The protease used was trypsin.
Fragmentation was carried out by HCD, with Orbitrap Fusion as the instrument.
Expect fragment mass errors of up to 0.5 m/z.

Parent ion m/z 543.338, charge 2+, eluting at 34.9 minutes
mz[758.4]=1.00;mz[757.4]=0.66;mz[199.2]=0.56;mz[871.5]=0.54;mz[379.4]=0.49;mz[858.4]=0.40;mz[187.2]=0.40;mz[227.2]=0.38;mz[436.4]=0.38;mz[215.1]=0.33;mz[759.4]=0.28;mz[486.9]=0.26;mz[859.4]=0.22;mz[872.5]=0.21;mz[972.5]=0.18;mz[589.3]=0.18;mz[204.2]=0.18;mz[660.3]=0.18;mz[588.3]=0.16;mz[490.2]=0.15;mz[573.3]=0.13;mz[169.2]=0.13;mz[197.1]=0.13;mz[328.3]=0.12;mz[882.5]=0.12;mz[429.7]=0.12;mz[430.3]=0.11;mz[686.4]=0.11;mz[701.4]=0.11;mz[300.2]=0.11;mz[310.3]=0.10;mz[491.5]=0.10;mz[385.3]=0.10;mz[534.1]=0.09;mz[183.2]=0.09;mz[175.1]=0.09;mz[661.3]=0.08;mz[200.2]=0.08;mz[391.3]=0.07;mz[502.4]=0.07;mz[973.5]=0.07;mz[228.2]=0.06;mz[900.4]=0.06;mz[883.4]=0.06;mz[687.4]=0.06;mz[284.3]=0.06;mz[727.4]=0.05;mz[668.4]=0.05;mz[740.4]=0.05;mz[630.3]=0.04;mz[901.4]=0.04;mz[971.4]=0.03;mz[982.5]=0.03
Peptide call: LTLGLLRDGK
P(correct): 99%
PTMs: none | Elemental formula: C48H88N14O14 | Calculated monoisotopic mass: 1084.6604 Da | Share of listed intensity explained: 50% | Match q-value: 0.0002 | Observed mass: 1084.661 Da
Peak labels: 187.2 = a2 | 197.1 = b2-H2O | 204.2 = y2 | 215.1 = b2 | 300.2 = a3 | 310.3 = b3-H2O | 328.3 = b3 | 385.3 = b4 | 436.4 = y8^2 | 486.9 = y9^2 | 534.1 = p-H2O^2 | 588.3 = y5 | 701.4 = y6 | 740.4 = y7-H2O | 758.4 = y7 | 759.4 = y7+i | 871.5 = y8 | 872.5 = y8+i | 882.5 = b8 | 883.4 = b8+i | 972.5 = y9 | 973.5 = y9+i